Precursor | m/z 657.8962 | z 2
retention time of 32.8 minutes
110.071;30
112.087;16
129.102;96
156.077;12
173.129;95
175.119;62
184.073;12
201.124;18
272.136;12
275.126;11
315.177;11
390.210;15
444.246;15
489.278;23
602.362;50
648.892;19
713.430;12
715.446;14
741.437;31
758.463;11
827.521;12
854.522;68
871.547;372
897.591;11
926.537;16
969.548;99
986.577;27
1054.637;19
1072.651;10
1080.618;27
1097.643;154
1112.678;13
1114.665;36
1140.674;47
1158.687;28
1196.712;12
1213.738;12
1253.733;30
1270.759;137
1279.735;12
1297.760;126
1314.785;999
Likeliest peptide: TVKDLRLVTNR
Estimated confidence: very high, 99%
Molecular formula: C56H103N19O17; Calculated mass: 1313.7779 Da; Precursor mass error: -0.1 ppm; Explained intensity: 78%; Cleavages seen: 9 of 10; Source protein: Spliceosome associated factor 3, U4/U6 recycling protein (SART3, Q15020); Species: Homo sapiens; Residues whose order the peaks leave open: T9-N10
Labelled peaks: 175.12 = y1 | 390.21 = y3 | 489.28 = y4 | 602.36 = y5 | 758.46 = y6 | 871.55 = y7 | 986.58 = y8 | 1114.67 = y9 | 1213.74 = y10 | 201.12 = b2 | 444.25 = b4 | 713.43 = b6 | 1140.67 = b10 | 272.14 = y2-NH3 | 741.44 = y6-NH3 | 854.52 = y7-NH3 | 969.55 = y8-NH3 | 1097.64 = y9-NH3 | 1196.71 = y10-NH3 | 173.13 = a2 | 1112.68 = a10 | 648.89 = p-H2O²⁺ | 1314.79 = p | 112.09 = imm R-NH3

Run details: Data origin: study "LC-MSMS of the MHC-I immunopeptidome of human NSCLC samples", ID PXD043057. Organism: Homo sapiens. There was no protease digestion in this experiment. Data acquired on orbitrap.